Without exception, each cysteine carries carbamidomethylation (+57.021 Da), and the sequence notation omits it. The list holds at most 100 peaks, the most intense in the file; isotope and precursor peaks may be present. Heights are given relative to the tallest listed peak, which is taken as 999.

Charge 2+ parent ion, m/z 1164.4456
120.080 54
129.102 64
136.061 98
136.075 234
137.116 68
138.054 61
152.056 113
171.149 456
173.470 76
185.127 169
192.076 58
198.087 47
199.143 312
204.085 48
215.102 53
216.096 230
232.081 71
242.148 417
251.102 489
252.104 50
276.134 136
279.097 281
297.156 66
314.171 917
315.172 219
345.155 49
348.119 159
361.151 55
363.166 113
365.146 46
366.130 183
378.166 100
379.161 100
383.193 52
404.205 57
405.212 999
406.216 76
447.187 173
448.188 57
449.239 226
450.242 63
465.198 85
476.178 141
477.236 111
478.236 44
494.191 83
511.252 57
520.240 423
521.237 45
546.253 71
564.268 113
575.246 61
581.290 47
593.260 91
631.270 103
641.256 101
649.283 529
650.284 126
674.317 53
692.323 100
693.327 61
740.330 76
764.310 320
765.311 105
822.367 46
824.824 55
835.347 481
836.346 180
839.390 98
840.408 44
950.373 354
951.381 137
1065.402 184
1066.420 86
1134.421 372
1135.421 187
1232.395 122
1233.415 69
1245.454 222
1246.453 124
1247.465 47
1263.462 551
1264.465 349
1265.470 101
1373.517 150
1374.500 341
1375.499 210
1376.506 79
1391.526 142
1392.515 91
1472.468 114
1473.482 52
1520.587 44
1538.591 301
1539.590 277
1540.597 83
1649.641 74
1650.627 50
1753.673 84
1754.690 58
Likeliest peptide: VVDYSQFQES[Phospho]DDADEDYGR[Label:13C(6)15N(4)]
Confidence: 0.99
Elemental formula: C88[13C]6H133N20[15N]4O43P | Calculated mass: 2326.8779 Da | Share of listed intensity explained: 75% | Bonds covered: 16 of 18 | Precursor neutral mass: 2326.877 Da
Peak annotations:
m/z 185.127: y1+
m/z 242.148: y2+
m/z 405.212: y3+
m/z 520.240: y4+
m/z 649.283: y5+
m/z 764.310: y6+
m/z 835.347: y7+
m/z 950.373: y8+
m/z 1065.402: y9+
m/z 1232.395: y10+
m/z 199.143: b2+
m/z 314.171: b3+
m/z 477.236: b4+
m/z 564.268: b5+
m/z 692.323: b6+
m/z 839.390: b7+
m/z 631.270: y5-H2O+
m/z 1134.421: y10-H3PO4+
m/z 1391.526: y12-H3PO4+
m/z 1472.468: y12-NH3+
m/z 1538.591: y13-H3PO4+
m/z 1753.673: y15-H3PO4+
m/z 546.253: b5-H2O+
m/z 674.317: b6-H2O+
m/z 822.367: b7-NH3+
m/z 171.149: a2+
m/z 449.239: a4+
m/z 198.087: int SQ-H2O
m/z 215.102: int VD
m/z 216.096: int SQ
m/z 251.102: int YS
m/z 276.134: int QF
m/z 279.097: int DY
m/z 345.155: int SQF-H2O
m/z 348.119: int DYS-H2O
m/z 361.151: int YSQ-H2O
m/z 363.166: int SQF
m/z 366.130: int DYS
m/z 378.166: int VDY
m/z 379.161: int YSQ
m/z 465.198: int VDYS
m/z 494.191: int DYSQ
m/z 120.080: imm F
m/z 136.075: imm Y
m/z 252.104: int YS 13C
m/z 315.172: b3+ 13C
m/z 406.216: y3+ 13C
m/z 450.242: a4+ 13C
m/z 478.236: b4+ 13C
m/z 521.237: y4+ 13C
m/z 650.284: y5+ 13C
m/z 693.327: b6+ 13C
m/z 765.311: y6+ 13C
m/z 836.346: y7+ 13C
m/z 951.381: y8+ 13C
m/z 1066.420: y9+ 13C
m/z 1135.421: y10-H3PO4+ 13C
m/z 1233.415: y10+ 13C
m/z 1392.515: y12-H3PO4+ 13C
m/z 1473.482: y12-NH3+ 13C
m/z 1539.590: y13-H3PO4+ 13C
m/z 1540.597: y13-H3PO4+ 13C2
m/z 1754.690: y15-H3PO4+ 13C

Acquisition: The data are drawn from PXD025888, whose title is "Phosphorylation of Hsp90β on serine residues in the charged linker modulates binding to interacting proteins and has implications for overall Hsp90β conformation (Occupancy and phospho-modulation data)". The specimen is from Homo sapiens. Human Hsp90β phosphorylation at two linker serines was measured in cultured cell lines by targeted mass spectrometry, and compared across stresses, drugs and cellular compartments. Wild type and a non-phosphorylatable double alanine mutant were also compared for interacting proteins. Tandem mass spectra were obtained on Orbitrap Fusion.